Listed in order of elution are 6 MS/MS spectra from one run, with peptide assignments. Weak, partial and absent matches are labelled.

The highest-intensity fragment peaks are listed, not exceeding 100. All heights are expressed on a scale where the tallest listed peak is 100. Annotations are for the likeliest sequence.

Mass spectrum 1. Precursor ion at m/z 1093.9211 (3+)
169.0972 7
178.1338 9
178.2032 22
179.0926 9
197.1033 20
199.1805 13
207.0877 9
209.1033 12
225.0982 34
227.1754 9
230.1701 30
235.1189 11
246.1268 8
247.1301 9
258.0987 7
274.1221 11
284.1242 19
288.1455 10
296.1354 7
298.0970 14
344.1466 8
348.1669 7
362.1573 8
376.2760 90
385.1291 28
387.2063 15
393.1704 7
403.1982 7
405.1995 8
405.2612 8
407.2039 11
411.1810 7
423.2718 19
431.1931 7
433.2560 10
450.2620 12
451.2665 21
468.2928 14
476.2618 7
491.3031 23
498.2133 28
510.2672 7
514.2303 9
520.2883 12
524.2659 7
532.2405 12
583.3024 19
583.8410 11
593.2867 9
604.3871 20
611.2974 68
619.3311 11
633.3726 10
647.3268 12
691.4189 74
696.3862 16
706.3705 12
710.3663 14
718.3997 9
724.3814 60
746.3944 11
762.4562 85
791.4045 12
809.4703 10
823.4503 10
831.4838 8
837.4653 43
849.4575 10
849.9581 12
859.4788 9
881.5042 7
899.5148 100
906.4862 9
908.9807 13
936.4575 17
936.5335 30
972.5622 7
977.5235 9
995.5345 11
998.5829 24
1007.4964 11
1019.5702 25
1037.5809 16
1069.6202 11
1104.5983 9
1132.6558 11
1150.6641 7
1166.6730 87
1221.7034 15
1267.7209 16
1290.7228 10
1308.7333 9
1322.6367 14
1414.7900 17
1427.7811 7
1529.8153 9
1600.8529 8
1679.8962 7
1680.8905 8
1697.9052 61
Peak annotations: {"y1": 376.28, "y2": 491.30, "y3": 604.39, "y4": 691.42, "y5": 762.46, "y6": 899.51, "y6++": 450.26, "y7": 998.58, "y8": 1069.62, "y9": 1166.67, "y9++": 583.84, "y10": 1267.72, "y11": 1414.79, "y12": 1529.82, "y13": 1600.85, "y14": 1697.91, "y14++": 849.46, "b2": 227.18, "b4": 451.27, "b5": 611.30, "b6": 724.38, "b7": 837.47, "b8": 936.53, "b9": 1037.58, "b10": 1150.66, "b11": 1221.70, "b12": 1308.73, "b15": 1679.90, "y6-H2O": 881.50, "y14-NH3": 1680.89, "y15-H2O++": 908.98, "b4-H2O": 433.26, "b5-H2O": 593.29, "b6-H2O": 706.37, "b9-H2O": 1019.57, "b10-H2O": 1132.66, "b12-H2O": 1290.72, "b13-H2O": 1427.78, "a2": 199.18, "a4": 423.27, "a5": 583.30, "a6": 696.39, "a7": 809.47, "PA internal": 169.10, "SH-CO internal": 197.10, "SH-H2O internal": 207.09, "HA internal": 209.10, "SH internal": 225.10, "HP internal": 235.12, "C[+57.0215]L-CO internal": 246.13, "C[+57.0215]L internal": 274.12, "PAD internal": 284.12, "ASH internal": 296.14, "HC[+57.0215] internal": 298.10, "SHH-H2O internal": 344.15, "SHH internal": 362.16, "SHC[+57.0215] internal": 385.13, "C[+57.0215]LL internal": 387.21, "HC[+57.0215]L internal": 411.18, "PADF internal": 431.19, "PAVHA internal": 476.26, "LSHC[+57.0215] internal": 498.21, "HC[+57.0215]LL internal": 524.27, "PADFT internal": 532.24, "tag ion": 230.17, "y14++ isotope": 849.96}
Proposed sequence: LLSHC[+57.0215]LLVTLASHHPADFTPAVHASLDK[+229.1629], confident
Neutral mass: 3278.741 Da

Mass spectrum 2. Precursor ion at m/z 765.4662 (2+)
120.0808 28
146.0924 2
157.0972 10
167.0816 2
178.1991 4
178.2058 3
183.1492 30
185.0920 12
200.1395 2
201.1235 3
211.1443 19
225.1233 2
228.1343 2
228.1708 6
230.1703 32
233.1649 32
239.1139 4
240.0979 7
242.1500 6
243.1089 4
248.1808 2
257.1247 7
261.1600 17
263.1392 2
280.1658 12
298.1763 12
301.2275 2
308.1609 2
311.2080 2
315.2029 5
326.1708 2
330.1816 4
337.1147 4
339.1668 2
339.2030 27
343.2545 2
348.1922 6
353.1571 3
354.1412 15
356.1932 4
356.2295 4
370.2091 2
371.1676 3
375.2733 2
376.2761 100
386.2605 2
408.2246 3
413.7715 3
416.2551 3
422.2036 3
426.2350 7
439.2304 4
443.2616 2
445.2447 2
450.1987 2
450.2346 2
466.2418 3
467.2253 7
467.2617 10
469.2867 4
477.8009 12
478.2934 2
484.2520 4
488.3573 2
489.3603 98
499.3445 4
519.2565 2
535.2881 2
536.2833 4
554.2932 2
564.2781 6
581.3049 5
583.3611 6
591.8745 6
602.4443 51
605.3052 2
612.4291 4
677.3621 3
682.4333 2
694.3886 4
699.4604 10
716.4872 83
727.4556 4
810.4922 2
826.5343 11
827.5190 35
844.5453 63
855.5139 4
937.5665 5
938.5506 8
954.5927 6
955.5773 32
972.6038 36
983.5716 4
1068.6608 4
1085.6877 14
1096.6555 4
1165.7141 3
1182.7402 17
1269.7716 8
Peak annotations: {"y1": 376.28, "y2": 489.36, "y3": 602.44, "y4": 716.49, "y5": 844.55, "y6": 972.60, "y7": 1085.69, "y8": 1182.74, "y8++": 591.87, "y9": 1269.77, "b2": 261.16, "b3": 348.19, "b4": 445.24, "y4-NH3": 699.46, "y5-NH3": 827.52, "y6-NH3": 955.58, "y6-NH3++": 478.29, "y7-NH3": 1068.66, "y8-NH3": 1165.71, "y8-NH3++": 583.36, "b3-H2O": 330.18, "a2": 233.16, "SP-CO internal": 157.10, "SP-H2O internal": 167.08, "PL-CO internal": 183.15, "SP internal": 185.09, "NL-CO internal": 200.14, "LS internal": 201.12, "PL internal": 211.14, "NL internal": 228.13, "LQ internal": 242.15, "QN internal": 243.11, "QQ internal": 257.12, "LSP-H2O internal": 280.17, "LSP internal": 298.18, "PLQ internal": 339.20, "QNL internal": 356.19, "LQQ internal": 370.21, "QQN internal": 371.17, "SPLQ internal": 426.24, "PLQQ internal": 467.26, "LQQN internal": 484.25, "PLQQN internal": 581.30, "PLQQNL internal": 694.39, "imm. F": 120.08, "tag ion": 230.17}
Proposed sequence: FLSPLQQNLLK[+229.1629], confident
Protein's organism: Mus musculus
Neutral mass: 1528.918 Da

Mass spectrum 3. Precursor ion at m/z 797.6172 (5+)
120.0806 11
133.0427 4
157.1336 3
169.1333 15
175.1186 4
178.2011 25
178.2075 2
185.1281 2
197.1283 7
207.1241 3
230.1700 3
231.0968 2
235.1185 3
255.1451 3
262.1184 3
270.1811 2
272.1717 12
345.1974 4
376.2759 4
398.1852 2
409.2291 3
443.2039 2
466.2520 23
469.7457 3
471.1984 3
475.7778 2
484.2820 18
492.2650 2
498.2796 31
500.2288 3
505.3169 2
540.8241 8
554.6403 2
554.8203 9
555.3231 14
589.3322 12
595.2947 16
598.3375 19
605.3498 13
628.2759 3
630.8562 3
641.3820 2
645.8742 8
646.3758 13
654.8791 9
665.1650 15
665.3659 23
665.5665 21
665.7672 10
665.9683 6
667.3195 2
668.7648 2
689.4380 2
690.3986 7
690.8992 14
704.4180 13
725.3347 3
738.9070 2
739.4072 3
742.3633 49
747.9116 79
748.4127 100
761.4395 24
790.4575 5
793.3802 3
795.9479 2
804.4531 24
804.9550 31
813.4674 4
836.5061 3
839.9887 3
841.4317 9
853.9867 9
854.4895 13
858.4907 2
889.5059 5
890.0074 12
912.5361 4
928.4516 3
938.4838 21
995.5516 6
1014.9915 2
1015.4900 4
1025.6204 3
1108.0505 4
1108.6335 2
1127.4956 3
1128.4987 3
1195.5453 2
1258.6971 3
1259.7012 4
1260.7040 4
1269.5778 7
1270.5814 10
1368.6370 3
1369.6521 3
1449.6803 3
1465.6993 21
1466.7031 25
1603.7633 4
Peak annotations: {"y1": 175.12, "y2": 272.17, "y3": 409.23, "y4": 466.25, "y5": 595.29, "y6": 742.36, "y7": 841.43, "y8": 938.48, "y8++": 469.75, "y12": 1269.58, "y13": 1368.64, "y14": 1465.70, "b1": 345.20, "b2": 492.27, "b3": 605.35, "b4": 704.42, "b5": 761.44, "b6": 858.49, "b7": 995.55, "b7++": 498.28, "b8": 1108.63, "b8++": 554.82, "b9++": 598.34, "b10++": 654.88, "b11++": 690.40, "b12++": 747.91, "b13++": 804.45, "b14++": 853.99, "b15++": 889.51, "y2-NH3": 255.15, "y6-NH3": 725.33, "b9-H2O++": 589.33, "b10-H2O++": 645.87, "b12-H2O++": 738.91, "LA-CO internal": 157.13, "PV-CO internal": 169.13, "LA internal": 185.13, "PV internal": 197.13, "PH-CO internal": 207.12, "TE internal": 231.10, "PH internal": 235.12, "LVG internal": 270.18, "LM[+15.9949]H internal": 398.19, "FEGH internal": 471.20, "PVFEGH internal": 667.32, "imm. F": 120.08, "imm. C(cam)": 133.04, "tag ion": 230.17, "b8++ isotope": 555.32, "b10-H2O++ isotope": 646.38, "b11++ isotope": 690.90, "b12-H2O++ isotope": 739.41, "b12++ isotope": 748.41, "b13++ isotope": 804.96, "b14++ isotope": 854.49, "b15++ isotope": 890.01, "y12 isotope": 1270.58, "y13 isotope": 1369.65, "y14 isotope": 1466.70}
Proposed sequence: [+229.1629]-DFLVGPHISLADLVAITELM[+15.9949]HPVGGGC[+57.0215]PVFEGHPR with an M+1 precursor, confident
Protein's organism: Mus musculus
Neutral mass: 3983.050 Da (M+1 peak)

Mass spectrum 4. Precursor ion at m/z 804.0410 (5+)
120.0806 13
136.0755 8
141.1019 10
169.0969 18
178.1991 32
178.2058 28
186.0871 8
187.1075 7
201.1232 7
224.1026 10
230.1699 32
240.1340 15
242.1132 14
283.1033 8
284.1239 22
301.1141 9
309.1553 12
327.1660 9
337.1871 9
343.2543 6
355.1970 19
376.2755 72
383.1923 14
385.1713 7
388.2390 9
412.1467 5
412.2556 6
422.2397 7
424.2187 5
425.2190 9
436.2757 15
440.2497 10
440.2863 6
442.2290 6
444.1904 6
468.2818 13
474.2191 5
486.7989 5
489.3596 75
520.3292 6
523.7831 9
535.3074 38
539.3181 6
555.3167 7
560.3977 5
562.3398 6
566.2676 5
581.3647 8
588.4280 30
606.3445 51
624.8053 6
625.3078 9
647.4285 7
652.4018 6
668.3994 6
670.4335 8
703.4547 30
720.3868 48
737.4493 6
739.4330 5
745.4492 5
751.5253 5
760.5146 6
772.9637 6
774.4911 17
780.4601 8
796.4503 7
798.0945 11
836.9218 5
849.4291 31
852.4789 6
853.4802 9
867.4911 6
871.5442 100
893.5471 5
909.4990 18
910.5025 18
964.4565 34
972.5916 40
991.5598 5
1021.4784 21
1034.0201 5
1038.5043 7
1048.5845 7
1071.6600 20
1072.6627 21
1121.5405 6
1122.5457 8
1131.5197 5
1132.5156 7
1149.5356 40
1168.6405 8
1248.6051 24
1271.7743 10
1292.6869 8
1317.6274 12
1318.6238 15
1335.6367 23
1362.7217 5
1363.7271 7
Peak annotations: {"y1": 376.28, "y2": 489.36, "y3": 588.43, "y4": 703.45, "y5": 774.49, "y6": 871.54, "y6++": 436.28, "y7": 972.59, "y7++": 486.80, "y8": 1071.66, "y10": 1271.77, "b2": 388.24, "b3": 535.31, "b4": 606.34, "b5": 720.39, "b6": 849.43, "b7": 964.46, "b8": 1021.48, "b9": 1149.54, "b10": 1248.61, "b11": 1335.64, "b9-H2O": 1131.52, "b9-NH3": 1132.52, "b11-H2O": 1317.63, "a9": 1121.54, "PA-CO internal": 141.10, "PA internal": 169.10, "AN internal": 186.09, "VS internal": 187.11, "SL internal": 201.12, "SPG-H2O internal": 224.10, "PAA internal": 240.13, "SPG internal": 242.11, "PAD internal": 284.12, "DGQ internal": 301.11, "PAAS internal": 327.17, "PGSL internal": 355.20, "PADV internal": 383.19, "TPAD internal": 385.17, "PAASL internal": 440.25, "PGSLL internal": 468.28, "PAASLV internal": 539.32, "PGSLLL internal": 581.36, "imm. F": 120.08, "tag ion": 230.17, "y8 isotope": 1072.66, "a9 isotope": 1122.55, "b11-H2O isotope": 1318.62}
Proposed sequence: [+229.1629]-ASFANEDGQVSPGSLLLAGAIAGM[+15.9949]PAASLVTPADVIK[+229.1629] with an M+3 precursor, leaning; else [+229.1629]-ASFANEDGQVSP[+15.9949]GSLLLAGAIAGMPAASLVTPADVIK[+229.1629] with an M+3 precursor, doubtful
The doubt is over which residue is modified.
Protein's organism: Mus musculus
Neutral mass: 4015.169 Da (M+3 peak)

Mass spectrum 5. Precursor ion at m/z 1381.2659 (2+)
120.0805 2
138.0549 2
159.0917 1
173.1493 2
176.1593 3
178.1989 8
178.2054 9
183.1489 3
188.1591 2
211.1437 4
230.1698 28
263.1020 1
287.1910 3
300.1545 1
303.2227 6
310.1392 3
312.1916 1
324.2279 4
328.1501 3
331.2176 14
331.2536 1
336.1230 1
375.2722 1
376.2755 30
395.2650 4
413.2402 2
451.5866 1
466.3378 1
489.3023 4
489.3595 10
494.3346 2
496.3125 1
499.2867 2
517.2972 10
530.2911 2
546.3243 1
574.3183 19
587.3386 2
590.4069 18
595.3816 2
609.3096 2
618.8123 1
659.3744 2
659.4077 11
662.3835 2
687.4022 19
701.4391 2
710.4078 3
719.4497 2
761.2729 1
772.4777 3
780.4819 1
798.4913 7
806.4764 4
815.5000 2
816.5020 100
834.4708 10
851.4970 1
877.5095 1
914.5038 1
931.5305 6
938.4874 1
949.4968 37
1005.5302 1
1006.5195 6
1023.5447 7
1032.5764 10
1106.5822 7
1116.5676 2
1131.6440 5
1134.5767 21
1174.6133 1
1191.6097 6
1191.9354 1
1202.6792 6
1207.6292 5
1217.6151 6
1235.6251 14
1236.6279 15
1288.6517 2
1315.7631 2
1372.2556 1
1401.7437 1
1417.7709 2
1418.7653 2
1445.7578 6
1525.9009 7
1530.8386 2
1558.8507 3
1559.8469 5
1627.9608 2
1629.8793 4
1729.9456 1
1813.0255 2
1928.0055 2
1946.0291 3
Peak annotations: {"y1": 376.28, "y2": 489.36, "y3": 590.41, "y4": 719.45, "y5": 816.50, "y6": 931.53, "y7": 1032.58, "y8": 1131.64, "y9": 1202.68, "y10": 1315.76, "y12": 1525.90, "b1": 331.22, "b2": 517.30, "b3": 574.32, "b4": 687.40, "b5": 834.47, "b6": 949.50, "b7": 1006.52, "b8": 1134.58, "b9": 1235.63, "b11": 1445.76, "b12": 1558.85, "b13": 1629.88, "y4-H2O": 701.44, "y5-H2O": 798.49, "y6-NH3": 914.50, "b2-H2O": 499.29, "b8-H2O": 1116.57, "b9-H2O": 1217.62, "b16-NH3": 1928.01, "a1": 303.22, "a2": 489.30, "a3": 546.32, "a4": 659.41, "a5": 806.48, "a8": 1106.58, "a9": 1207.63, "a11": 1417.77, "parent-NH3++": 1372.26, "PL-CO internal": 183.15, "PL internal": 211.14, "FD internal": 263.10, "PET-H2O internal": 310.14, "TPL internal": 312.19, "PLL internal": 324.23, "PET internal": 328.15, "PLLA internal": 395.27, "PLLAV internal": 494.33, "PLLAVT internal": 595.38, "imm. F": 120.08, "imm. W": 159.09, "tag ion": 230.17, "b9 isotope": 1236.63, "a11 isotope": 1418.77, "b12 isotope": 1559.85}
Proposed sequence: [+229.1629]-TWGLFDGQTPLLAVTDPETIK[+229.1629] with an M+1 precursor, confident
Protein's organism: Mus musculus
Neutral mass: 2760.517 Da (M+1 peak)

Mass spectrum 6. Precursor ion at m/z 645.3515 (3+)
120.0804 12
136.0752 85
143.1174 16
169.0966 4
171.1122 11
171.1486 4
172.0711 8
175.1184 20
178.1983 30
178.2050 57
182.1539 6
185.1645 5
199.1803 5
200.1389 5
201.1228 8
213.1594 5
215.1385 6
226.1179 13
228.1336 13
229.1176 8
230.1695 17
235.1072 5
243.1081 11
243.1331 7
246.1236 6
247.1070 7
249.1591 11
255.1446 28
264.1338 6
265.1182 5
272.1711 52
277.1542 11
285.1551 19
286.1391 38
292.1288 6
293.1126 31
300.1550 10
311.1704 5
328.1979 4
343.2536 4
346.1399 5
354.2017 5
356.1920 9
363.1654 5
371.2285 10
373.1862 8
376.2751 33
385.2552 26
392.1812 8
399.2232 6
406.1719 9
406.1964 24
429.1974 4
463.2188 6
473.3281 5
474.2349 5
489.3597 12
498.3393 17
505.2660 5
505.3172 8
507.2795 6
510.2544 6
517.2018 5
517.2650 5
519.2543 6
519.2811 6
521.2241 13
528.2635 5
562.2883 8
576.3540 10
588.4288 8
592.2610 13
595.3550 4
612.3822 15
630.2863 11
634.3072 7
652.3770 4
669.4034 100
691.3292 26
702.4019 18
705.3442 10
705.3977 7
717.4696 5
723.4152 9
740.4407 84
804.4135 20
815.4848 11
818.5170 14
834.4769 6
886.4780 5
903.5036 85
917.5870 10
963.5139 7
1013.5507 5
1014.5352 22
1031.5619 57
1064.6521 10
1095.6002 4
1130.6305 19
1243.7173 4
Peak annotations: {"y1": 175.12, "y2": 272.17, "y3": 385.26, "y4": 498.34, "y5": 612.38, "y6": 669.40, "y7": 740.44, "y8": 903.50, "y9": 1031.56, "y10": 1130.63, "y11": 1243.72, "b2": 171.11, "b3": 286.14, "b4": 399.22, "b5": 562.29, "b6": 691.33, "b7": 804.41, "y2-NH3": 255.14, "y5-NH3": 595.36, "y6-NH3": 652.38, "y7-NH3": 723.42, "y8-NH3": 886.48, "y9-NH3": 1014.54, "a2": 143.12, "a4": 371.23, "GN internal": 172.07, "LV-CO internal": 185.16, "VQ-CO internal": 200.14, "DL-CO internal": 201.12, "LV internal": 213.16, "EL-CO internal": 215.14, "VQ internal": 228.13, "DL internal": 229.12, "YA internal": 235.11, "AGN internal": 243.11, "EL internal": 243.13, "LY-CO internal": 249.16, "QY-CO internal": 264.13, "YE-CO internal": 265.12, "LY internal": 277.15, "GNI internal": 285.16, "QY internal": 292.13, "YE internal": 293.11, "ADL internal": 300.16, "AGNI internal": 356.19, "QYA internal": 363.17, "DLY internal": 392.18, "YAGN internal": 406.17, "LYE internal": 406.20, "ADLY internal": 463.22, "YELV internal": 505.27, "LYEL internal": 519.28, "DLYE internal": 521.22, "imm. Y": 136.08}
Proposed sequence: VADLYELVQYAGNIIPR, confident
Protein's organism: Mus musculus
Neutral mass: 1933.033 Da

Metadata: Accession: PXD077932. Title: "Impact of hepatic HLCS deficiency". The biological source of the sample is Mus musculus. Recorded for this sample: run type: fraction series; material: liver; genotype: Hlcs floxed; time: 24 h fasted; tmt mix: eGFP-injected control and iCre-injected Hlcs liver knockout; fraction: 11. Proteins were proteolysed with trypsin. The instrument in this experiment was Orbitrap Fusion Lumos; ions were fragmented by HCD.